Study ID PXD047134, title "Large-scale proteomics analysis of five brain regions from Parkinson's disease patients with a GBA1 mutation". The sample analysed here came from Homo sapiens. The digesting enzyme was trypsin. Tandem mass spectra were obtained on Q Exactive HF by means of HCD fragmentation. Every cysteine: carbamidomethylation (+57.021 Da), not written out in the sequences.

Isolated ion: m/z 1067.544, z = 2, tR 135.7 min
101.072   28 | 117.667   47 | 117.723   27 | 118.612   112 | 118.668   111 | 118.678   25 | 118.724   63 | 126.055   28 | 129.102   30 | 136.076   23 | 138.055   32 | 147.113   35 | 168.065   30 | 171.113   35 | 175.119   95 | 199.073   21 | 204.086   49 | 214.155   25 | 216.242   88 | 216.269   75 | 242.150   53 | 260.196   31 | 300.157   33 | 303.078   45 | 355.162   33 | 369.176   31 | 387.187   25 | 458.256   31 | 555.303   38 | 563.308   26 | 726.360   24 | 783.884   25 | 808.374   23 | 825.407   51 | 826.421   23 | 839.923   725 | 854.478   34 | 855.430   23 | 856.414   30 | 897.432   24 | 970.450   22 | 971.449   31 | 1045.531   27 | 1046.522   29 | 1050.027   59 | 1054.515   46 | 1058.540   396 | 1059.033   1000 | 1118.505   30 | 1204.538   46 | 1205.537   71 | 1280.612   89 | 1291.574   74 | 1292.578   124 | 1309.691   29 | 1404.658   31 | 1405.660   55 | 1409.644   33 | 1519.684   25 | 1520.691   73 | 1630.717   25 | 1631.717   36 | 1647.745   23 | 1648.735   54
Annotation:
a1: 101.072
y1: 175.119
a2: 214.155
b2: 242.150
y6-NH3: 808.374
y6: 825.407
y13++: 839.923
b7: 854.478
y14++: 897.432
y8: 1054.515
precursor-H2O++: 1058.540
precursor-NH3++: 1059.033
y10: 1280.612
b11: 1309.691
y11: 1409.644
ID: QLVDIREPETQPVCFFR
Confidence: 0.99
Close rivals: none close
PTMs: only the fixed ones
Formula: C95H148N26O28S
Calculated monoisotopic mass: 2133.0677 Da
Intensity explained: 56%
Bonds covered: 8 of 16
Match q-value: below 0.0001
From protein: Intercellular adhesion molecule 5 (ICAM5, Q9UMF0)
Protein positions: 86-102
Taxon: Homo sapiens
Observed mass: 2133.073 Da